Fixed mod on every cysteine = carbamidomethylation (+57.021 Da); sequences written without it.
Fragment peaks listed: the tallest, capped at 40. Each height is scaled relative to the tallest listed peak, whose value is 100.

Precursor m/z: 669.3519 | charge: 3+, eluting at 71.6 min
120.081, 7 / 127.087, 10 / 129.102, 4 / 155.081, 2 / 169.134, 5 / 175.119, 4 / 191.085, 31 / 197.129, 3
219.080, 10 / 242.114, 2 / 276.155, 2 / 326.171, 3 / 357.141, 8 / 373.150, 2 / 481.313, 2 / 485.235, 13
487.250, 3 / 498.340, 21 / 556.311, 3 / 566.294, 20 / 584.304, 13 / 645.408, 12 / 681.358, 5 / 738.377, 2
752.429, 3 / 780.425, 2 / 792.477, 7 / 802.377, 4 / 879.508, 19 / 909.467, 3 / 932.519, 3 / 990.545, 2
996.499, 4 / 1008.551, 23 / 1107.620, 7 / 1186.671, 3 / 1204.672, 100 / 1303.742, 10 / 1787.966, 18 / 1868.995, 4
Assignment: M[Oxidation]APGSDKVPVESFFPLLR
Confidence: 99%
Alternative assignments: -
Chemical formula: C92H144N22O26S
Calculated mass: 2005.0343 Da
Share of listed intensity explained: 84%
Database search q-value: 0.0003
Identified fragments: 120.081 = immonium F, 155.081 = b2-CH4SO, 169.134 = int(VP-CO), 175.119 = y1, 191.085 = a2, 197.129 = int(VP), 219.080 = b2, 242.114 = int(PGS), 326.171 = int(PVE), 357.141 = int(PGSD), 373.150 = b4, 481.313 = y4-NH3, 485.235 = int(PGSDK), 498.340 = y4, 584.304 = int(PGSDKV), 645.408 = y5, 738.377 = b8-CH4SO, 792.477 = y6, 802.377 = b8, 879.508 = y7, 990.545 = y8-H2O, 1008.551 = y8, 1107.620 = y9, 1186.671 = y10-H2O, 1204.672 = y10, 1303.742 = y11, 1787.966 = y16

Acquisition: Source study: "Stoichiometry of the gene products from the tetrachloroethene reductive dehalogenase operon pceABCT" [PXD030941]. Digestion of the proteins employed trypsin. Acquired on Orbitrap Exploris 480.